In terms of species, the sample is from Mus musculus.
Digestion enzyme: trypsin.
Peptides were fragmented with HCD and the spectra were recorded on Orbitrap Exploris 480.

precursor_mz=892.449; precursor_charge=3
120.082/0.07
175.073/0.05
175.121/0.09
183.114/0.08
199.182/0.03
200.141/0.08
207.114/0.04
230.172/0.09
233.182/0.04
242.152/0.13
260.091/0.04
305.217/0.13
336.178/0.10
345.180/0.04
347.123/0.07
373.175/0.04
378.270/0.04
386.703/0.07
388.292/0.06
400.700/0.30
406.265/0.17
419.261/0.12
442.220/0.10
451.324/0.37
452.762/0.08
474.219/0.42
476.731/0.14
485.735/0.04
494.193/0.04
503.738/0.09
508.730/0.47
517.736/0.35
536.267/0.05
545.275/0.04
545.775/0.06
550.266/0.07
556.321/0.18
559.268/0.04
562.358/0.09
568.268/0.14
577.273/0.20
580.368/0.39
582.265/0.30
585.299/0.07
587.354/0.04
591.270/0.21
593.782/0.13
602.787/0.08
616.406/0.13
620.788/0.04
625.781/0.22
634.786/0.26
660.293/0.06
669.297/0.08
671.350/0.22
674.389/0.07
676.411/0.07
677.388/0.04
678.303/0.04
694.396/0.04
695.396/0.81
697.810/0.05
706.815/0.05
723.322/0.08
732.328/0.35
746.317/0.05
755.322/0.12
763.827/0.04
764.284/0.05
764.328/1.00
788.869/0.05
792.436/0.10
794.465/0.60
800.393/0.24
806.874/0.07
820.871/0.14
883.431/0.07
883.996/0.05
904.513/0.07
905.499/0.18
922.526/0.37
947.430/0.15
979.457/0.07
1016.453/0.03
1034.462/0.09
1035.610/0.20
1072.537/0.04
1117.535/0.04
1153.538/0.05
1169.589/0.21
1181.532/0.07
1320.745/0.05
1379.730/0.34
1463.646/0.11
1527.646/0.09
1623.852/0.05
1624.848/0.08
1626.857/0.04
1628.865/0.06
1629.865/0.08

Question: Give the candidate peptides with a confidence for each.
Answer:
1. [TMTpro]-NHDEM[Oxidation]SFSSGDIIQVDEK[TMTpro]	99%

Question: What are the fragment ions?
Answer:
b11++: 764.328
y3: 695.396
y4: 794.465
b6-H2O++: 508.730
b5++: 474.219
y2: 580.368
y1: 451.324
y5: 922.526
b6++: 517.736
b7-H2O++: 582.265
b4++: 400.700
b8++: 634.786
b4: 800.393
b8-H2O++: 625.781
b3: 671.350
b7++: 591.270
y6: 1035.610
y5-NH3: 905.499
b2: 556.321
b5: 947.430
b12++: 820.871
intact tag: 305.217
int(IQ): 242.152
b1: 419.261
b11-H2O++: 755.322
b11-CH4SO: 1463.646
b3++: 336.178
b11: 1527.646
b6: 1034.462
y2-H2O: 562.358
b9-H2O++: 669.297
y12-NH3: 1624.848
y5-H2O++: 452.762
b5-CH4SO: 883.431
imm(F): 120.082
y5-H2O: 904.513
b7: 1181.532
int(SSGD): 347.123
a7: 1153.538
int(SS): 175.073
b10-H2O++: 697.810
b10++: 706.815
y9: 1320.745
b9++: 678.303
b7-CH4SO: 1117.535
y3-H2O: 677.388
int(SGDI): 373.175
int(SGD): 260.091
b6-H2O: 1016.453

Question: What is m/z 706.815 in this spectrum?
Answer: m/z 706.815 = b10++; the first 10 residues (NHDEMSFSSG), charge 2+.

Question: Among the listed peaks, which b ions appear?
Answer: b1, b2, b3, b4, b5, b6, b7, b8, b9, b10, b11 and b12.